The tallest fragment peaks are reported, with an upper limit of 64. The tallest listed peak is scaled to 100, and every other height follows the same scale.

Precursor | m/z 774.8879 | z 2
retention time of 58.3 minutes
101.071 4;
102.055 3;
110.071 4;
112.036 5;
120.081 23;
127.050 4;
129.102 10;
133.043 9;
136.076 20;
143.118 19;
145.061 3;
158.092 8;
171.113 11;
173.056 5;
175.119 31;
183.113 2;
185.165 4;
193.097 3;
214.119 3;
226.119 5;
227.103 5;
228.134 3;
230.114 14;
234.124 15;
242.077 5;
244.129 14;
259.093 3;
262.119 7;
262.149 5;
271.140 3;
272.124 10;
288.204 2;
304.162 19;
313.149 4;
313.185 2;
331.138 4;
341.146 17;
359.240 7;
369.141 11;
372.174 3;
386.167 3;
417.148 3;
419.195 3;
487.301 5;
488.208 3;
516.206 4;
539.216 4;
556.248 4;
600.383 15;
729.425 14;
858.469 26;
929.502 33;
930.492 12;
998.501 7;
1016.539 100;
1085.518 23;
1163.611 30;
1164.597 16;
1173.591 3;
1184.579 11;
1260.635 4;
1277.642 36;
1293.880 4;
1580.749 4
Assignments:
- y1 +R, 175.119
- y2 +I, 288.204
- y3 +A, 359.240
- y4 +Q, 487.301
- y5 +L, 600.383
- y6 +E, 729.425
- y7 +E, 858.469
- y8 +A, 929.502
- y9 +S, 1016.539
- y10 +F, 1163.611
- y11 +N, 1277.642
- b2 +N(deam)G, 173.056
- b3 +V, 272.124
- b4 +N, 386.167
- y1-NH3, 158.092
- b4-NH3, 369.141
- b5-NH3, 516.206
- a2, 145.061
- a3, 244.129
- int. VN, 214.119
- int. NF-CO, 234.124
- int. EE, 259.093
- int. NF, 262.119
- int. GVN, 271.140
- int. LQA, 313.185
- int. EEL, 372.174
- imm(Q), 101.071
- imm(E), 102.055
- imm(F), 120.081
Interpretation: N(deam)GVNFSAEELQAIR
Match probability: 95%
Mods: deamidation on N1
Precursor error: +2.1 ppm
Bonds covered: 12 of 13
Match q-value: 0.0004
Protein match: Flavin-dependent thymidylate synthase (thyX, S5ZXC6)
Protein positions: 237-250
Observed mass: 1547.761 Da

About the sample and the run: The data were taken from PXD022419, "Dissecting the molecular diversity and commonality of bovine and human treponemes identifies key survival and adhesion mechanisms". The sample: organism: Treponema pedis; material: cell pellet. Proteins were proteolysed with trypsin. These spectra were measured on Q Exactive.